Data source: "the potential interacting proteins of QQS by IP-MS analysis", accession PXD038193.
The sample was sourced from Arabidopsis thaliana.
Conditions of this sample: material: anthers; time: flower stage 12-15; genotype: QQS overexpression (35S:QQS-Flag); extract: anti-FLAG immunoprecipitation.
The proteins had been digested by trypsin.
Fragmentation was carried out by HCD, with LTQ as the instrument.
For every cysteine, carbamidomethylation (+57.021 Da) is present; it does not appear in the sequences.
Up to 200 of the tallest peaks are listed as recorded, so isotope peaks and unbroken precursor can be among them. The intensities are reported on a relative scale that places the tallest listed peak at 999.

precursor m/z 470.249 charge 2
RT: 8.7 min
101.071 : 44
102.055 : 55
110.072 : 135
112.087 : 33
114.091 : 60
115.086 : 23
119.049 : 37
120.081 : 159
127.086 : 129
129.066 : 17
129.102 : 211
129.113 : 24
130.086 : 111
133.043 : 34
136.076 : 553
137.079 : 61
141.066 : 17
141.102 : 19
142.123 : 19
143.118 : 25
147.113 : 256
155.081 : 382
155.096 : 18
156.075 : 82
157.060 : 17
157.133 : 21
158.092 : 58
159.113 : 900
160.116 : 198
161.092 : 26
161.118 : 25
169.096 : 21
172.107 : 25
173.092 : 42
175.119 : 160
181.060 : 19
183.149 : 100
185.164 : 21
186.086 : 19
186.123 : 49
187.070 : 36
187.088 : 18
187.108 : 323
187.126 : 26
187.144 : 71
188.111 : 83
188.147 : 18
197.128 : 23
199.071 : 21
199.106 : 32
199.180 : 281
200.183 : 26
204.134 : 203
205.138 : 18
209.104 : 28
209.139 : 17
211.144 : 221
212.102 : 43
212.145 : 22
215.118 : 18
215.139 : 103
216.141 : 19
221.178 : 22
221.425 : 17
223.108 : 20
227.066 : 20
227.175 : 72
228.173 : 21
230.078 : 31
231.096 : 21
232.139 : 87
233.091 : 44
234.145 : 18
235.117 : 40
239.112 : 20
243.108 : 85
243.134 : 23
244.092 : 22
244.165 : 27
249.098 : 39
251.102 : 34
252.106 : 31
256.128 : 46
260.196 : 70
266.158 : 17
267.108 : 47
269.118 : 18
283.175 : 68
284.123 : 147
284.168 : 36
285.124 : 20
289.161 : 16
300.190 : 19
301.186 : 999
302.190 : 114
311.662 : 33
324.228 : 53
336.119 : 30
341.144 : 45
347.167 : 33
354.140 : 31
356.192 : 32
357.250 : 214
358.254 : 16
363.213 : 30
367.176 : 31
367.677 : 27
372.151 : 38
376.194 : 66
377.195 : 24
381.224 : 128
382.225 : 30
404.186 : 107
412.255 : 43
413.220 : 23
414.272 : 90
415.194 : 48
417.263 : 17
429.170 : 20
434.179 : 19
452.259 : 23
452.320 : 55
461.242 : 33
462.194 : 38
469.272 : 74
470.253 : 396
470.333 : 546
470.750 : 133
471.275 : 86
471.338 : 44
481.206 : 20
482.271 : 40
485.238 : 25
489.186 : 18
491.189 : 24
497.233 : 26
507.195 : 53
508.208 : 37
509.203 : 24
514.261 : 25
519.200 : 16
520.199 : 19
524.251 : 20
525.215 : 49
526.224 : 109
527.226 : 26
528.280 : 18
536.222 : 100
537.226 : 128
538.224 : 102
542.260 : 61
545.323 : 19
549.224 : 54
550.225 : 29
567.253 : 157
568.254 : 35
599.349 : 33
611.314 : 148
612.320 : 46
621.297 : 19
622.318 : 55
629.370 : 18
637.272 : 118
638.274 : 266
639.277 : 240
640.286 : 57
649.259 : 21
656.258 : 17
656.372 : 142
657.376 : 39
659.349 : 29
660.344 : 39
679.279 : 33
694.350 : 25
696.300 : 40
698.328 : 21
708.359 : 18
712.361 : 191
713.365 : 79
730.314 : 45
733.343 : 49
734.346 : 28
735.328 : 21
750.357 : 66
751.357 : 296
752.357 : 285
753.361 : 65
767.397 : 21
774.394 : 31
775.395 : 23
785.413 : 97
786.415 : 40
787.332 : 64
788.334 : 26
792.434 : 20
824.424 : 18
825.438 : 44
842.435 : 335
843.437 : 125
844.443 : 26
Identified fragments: 101.071 immonium Q | 102.055 immonium E | 127.086 a2 | 129.102 y1-H2O | 130.086 y1-NH3 | 147.113 y1 | 155.081 b2 | 186.123 y2-H2O | 187.108 y2-NH3 | 188.111 y2-NH3 isotope | 204.134 y2 | 205.138 y2 isotope | 243.108 int. GGQ | 244.092 int. GEG | 256.128 a3 | 283.175 y3-H2O | 284.123 b3 | 285.124 b3 isotope | 301.186 y3 | 302.190 y3 isotope | 341.144 b4 | 356.192 int. GGQL | 372.151 int. EGGQ | 414.272 y4 | 461.242 precursor-H2O 2+ | 509.203 b6-NH3 | 526.224 b6 | 527.226 b6 isotope | 599.349 y6 | 621.297 b7-H2O | 656.372 y7 | 657.376 y7 isotope | 767.397 y8-H2O | 785.413 y8 | 786.415 y8 isotope | 824.424 y9-H2O | 842.435 y9 | 843.437 y9 isotope | 844.443 y9 2nd isotope
Possible peptides:
* PGEGGQLPGK (almost certain)
Mods: none
Calculated monoisotopic mass: 938.4821 Da
Neutral mass: 938.483 Da
Residues whose order the peaks leave open: G5-Q6